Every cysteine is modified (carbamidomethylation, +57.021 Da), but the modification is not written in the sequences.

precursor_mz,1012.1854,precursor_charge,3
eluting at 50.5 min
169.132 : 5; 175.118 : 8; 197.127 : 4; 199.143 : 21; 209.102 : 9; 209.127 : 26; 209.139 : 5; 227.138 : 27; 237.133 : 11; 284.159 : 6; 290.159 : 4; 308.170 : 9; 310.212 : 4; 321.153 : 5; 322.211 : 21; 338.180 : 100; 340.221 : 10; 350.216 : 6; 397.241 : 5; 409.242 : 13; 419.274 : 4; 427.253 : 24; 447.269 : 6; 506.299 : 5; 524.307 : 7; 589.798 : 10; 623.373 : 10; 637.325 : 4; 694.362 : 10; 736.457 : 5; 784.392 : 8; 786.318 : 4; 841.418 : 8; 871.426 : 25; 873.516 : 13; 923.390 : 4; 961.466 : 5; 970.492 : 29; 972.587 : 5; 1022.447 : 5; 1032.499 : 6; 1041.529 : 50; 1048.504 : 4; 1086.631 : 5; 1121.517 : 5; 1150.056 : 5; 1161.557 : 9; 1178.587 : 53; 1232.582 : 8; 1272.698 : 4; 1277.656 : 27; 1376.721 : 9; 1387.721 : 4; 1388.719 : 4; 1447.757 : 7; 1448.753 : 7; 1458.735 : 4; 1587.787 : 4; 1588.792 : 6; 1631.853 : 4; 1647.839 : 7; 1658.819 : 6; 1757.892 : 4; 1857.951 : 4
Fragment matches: 175.118 is y1 +R, 338.180 is y2 +Y, 637.325 is y5 +ALD, 784.392 is y6 +F, 871.426 is y7 +S, 970.492 is y8 +V, 1041.529 is y9 +A, 1178.587 is y10 +H, 589.798 is y10++, 1277.656 is y11 +V, 1376.721 is y12 +V, 1447.757 is y13 +A, 1647.839 is y15 +AE, 1150.056 is y21++, 227.138 is b2 +(+26)-VT, 340.221 is b3 +L, 427.253 is b4 +S, 524.307 is b5 +P, 623.373 is b6 +V, 736.457 is b7 +L, 873.516 is b8 +H, 972.587 is b9 +V, 1086.631 is b10 +N, 1272.698 is b12 +AD, 1387.721 is b13 +D, 694.362 is b13++, 1458.735 is b14 +A, 1587.787 is b15 +E, 1658.819 is b16 +A, 1757.892 is b17 +V, 321.153 is y2-NH3, 1161.557 is y10-NH3, 209.127 is b2-H2O, 322.211 is b3-H2O, 409.242 is b4-H2O, 506.299 is b5-H2O, 199.143 is a2, 169.132 is internal-PV-CO, 197.127 is internal-PV, 209.102 is internal-HA, 209.139 is internal-HV-CO, 237.133 is internal-HV, 284.159 is internal-SPV, 308.170 is internal-VHA, 310.212 is internal-PVL, 350.216 is internal-VLH, 397.241 is internal-LSPV, 447.269 is internal-PVLH, 1388.719 is b13 13C, 1448.753 is y13 13C, 1588.792 is b15 13C
Possible identities: {"(+26)-VTLSPVLHVNADDAEAVVHAVSFALDYR": "90%"}
Mods: an acetaldehyde adduct on the N-terminus; Monoisotopic mass: 3033.5560 Da; Cleavages seen: 23 of 27; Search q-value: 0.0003; Source protein: oxoglutarate dehydrogenase (succinyl-transferring) (kgd, A5FKI2)

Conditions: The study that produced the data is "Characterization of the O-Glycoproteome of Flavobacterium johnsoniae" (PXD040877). Source species: Flavobacterium johnsoniae UW101. Conditions of this sample: strain: UW101; material: soluble fraction; extract: SDS-PAGE gel bands, trypsin digest. Peptides were produced with trypsin as the protease. Source instrument: Orbitrap Fusion Lumos.